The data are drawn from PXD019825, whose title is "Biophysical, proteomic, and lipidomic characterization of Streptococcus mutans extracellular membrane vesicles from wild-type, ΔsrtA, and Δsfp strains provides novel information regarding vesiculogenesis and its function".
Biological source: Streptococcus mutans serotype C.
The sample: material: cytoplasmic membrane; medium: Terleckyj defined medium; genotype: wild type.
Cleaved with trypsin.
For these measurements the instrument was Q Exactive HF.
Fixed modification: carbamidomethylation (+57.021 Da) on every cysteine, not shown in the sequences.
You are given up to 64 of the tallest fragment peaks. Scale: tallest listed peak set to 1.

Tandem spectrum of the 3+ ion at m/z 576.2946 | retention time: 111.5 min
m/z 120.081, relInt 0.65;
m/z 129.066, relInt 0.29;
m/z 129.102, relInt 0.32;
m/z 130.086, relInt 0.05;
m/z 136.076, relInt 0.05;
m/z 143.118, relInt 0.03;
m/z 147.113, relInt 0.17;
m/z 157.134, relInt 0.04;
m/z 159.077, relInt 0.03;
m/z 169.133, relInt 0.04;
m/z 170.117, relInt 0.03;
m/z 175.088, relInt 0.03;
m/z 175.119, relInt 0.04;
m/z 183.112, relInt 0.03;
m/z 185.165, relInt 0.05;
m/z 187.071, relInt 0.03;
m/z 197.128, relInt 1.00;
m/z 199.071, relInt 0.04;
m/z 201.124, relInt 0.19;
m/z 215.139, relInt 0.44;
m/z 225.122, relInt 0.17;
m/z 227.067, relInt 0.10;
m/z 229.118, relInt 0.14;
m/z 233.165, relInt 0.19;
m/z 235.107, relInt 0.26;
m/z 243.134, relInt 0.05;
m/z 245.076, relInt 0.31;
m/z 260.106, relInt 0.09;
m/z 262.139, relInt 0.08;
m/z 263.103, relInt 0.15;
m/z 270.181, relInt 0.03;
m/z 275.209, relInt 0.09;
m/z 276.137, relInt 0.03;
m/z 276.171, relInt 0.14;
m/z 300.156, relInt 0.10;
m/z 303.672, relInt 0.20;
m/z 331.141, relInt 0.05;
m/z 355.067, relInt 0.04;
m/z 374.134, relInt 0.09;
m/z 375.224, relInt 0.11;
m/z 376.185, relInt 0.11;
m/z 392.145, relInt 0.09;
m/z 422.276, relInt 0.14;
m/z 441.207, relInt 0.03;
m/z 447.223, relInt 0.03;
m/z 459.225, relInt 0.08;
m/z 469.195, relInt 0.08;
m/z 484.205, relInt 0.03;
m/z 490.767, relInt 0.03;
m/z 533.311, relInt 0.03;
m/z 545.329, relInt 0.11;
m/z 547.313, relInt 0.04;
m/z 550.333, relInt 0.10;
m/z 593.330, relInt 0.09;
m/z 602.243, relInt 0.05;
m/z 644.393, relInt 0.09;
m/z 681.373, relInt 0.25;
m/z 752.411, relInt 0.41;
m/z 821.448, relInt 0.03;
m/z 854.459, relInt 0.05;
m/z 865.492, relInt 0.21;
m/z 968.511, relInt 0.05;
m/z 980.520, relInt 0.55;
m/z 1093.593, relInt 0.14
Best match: EIEDFIDLAMQFKK, 99%
Calculated mass: 1725.8648 Da
Bond coverage: 10 of 13
From protein: Ornithine carbamoyltransferase (argF, Q8DVC9)
Taxon: Streptococcus mutans
Observed mass: 1725.862 Da
Order taken from the database: E1-I2, E3-F5
Identified fragments:
m/z 120.081, relInt 0.65, annotation Imm-F;
m/z 129.066, relInt 0.29, annotation ?;
m/z 129.102, relInt 0.32, annotation y1-18;
m/z 130.086, relInt 0.05, annotation y1-17;
m/z 136.076, relInt 0.05, annotation ?;
m/z 143.118, relInt 0.03, annotation ?;
m/z 147.113, relInt 0.17, annotation y1;
m/z 157.134, relInt 0.04, annotation ?;
m/z 159.077, relInt 0.03, annotation ?;
m/z 169.133, relInt 0.04, annotation ?;
m/z 170.117, relInt 0.03, annotation ?;
m/z 175.088, relInt 0.03, annotation ?;
m/z 175.119, relInt 0.04, annotation ?;
m/z 183.112, relInt 0.03, annotation ?;
m/z 185.165, relInt 0.05, annotation ?;
m/z 187.071, relInt 0.03, annotation ?;
m/z 197.128, relInt 1.00, annotation ?;
m/z 199.071, relInt 0.04, annotation ?;
m/z 201.124, relInt 0.19, annotation internal ID-28;
m/z 215.139, relInt 0.44, annotation a2;
m/z 225.122, relInt 0.17, annotation b2-18;
m/z 227.067, relInt 0.10, annotation internal ED-18;
m/z 229.118, relInt 0.14, annotation internal ID;
m/z 233.165, relInt 0.19, annotation ?;
m/z 235.107, relInt 0.26, annotation internal DF-28;
m/z 243.134, relInt 0.05, annotation b2;
m/z 245.076, relInt 0.31, annotation internal ED;
m/z 260.106, relInt 0.09, annotation internal MQ;
m/z 262.139, relInt 0.08, annotation ?;
m/z 263.103, relInt 0.15, annotation internal DF;
m/z 270.181, relInt 0.03, annotation ?;
m/z 275.209, relInt 0.09, annotation y2;
m/z 276.137, relInt 0.03, annotation ?;
m/z 276.171, relInt 0.14, annotation internal FK;
m/z 300.156, relInt 0.10, annotation internal DLA;
m/z 303.672, relInt 0.20, annotation ?;
m/z 331.141, relInt 0.05, annotation internal AMQ;
m/z 355.067, relInt 0.04, annotation ?;
m/z 374.134, relInt 0.09, annotation internal EDF-18;
m/z 375.224, relInt 0.11, annotation ?;
m/z 376.185, relInt 0.11, annotation internal DFI;
m/z 392.145, relInt 0.09, annotation internal EDF;
m/z 422.276, relInt 0.14, annotation y3;
m/z 441.207, relInt 0.03, annotation ?;
m/z 447.223, relInt 0.03, annotation ?;
m/z 459.225, relInt 0.08, annotation ?;
m/z 469.195, relInt 0.08, annotation b4-18;
m/z 484.205, relInt 0.03, annotation ?;
m/z 490.767, relInt 0.03, annotation y8^2;
m/z 533.311, relInt 0.03, annotation y4-17;
m/z 545.329, relInt 0.11, annotation ?;
m/z 547.313, relInt 0.04, annotation y9^2;
m/z 550.333, relInt 0.10, annotation y4;
m/z 593.330, relInt 0.09, annotation ?;
m/z 602.243, relInt 0.05, annotation ?;
m/z 644.393, relInt 0.09, annotation ?;
m/z 681.373, relInt 0.25, annotation y5;
m/z 752.411, relInt 0.41, annotation y6;
m/z 821.448, relInt 0.03, annotation ?;
m/z 854.459, relInt 0.05, annotation ?;
m/z 865.492, relInt 0.21, annotation y7;
m/z 968.511, relInt 0.05, annotation ?;
m/z 980.520, relInt 0.55, annotation y8;
m/z 1093.593, relInt 0.14, annotation y9